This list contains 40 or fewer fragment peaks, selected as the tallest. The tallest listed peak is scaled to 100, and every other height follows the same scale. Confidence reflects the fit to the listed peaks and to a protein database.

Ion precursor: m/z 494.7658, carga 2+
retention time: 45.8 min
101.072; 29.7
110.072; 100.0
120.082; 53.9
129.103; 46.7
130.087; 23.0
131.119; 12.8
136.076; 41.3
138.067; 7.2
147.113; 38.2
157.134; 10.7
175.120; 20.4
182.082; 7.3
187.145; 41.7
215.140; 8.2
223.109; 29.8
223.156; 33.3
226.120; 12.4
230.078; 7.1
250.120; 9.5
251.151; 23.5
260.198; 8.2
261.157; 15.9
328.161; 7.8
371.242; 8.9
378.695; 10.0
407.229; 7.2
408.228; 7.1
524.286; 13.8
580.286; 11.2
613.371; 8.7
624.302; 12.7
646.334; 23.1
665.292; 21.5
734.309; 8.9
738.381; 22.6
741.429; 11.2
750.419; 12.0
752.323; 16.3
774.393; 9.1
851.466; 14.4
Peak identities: 110.072 (immonium H); 120.082 (immonium F); 175.120 (y1); 223.156 (a2); 251.151 (b2); 524.286 (y4); 738.381 (y6); 851.466 (y7)
Peptide call: HLVDFTTR
Probability: 98%
Other possibilities: nothing close
PTMs: none; Calculated monoisotopic mass: 987.5138 Da; Precursor error: +3.3 ppm; Share of listed intensity explained: 35%; Bonds covered: 4 of 7; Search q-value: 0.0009; Protein's organism: Candida albicans; Order not shown by the fragments: V3-D4, F5-T7

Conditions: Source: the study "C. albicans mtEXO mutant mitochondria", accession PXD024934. The sample material stems from Candida albicans. The sample: material: isolated mitochondria; extract: FASP trypsin digest. Enzyme: trypsin. Instrument = LTQ Orbitrap Elite; fragmentation = HCD.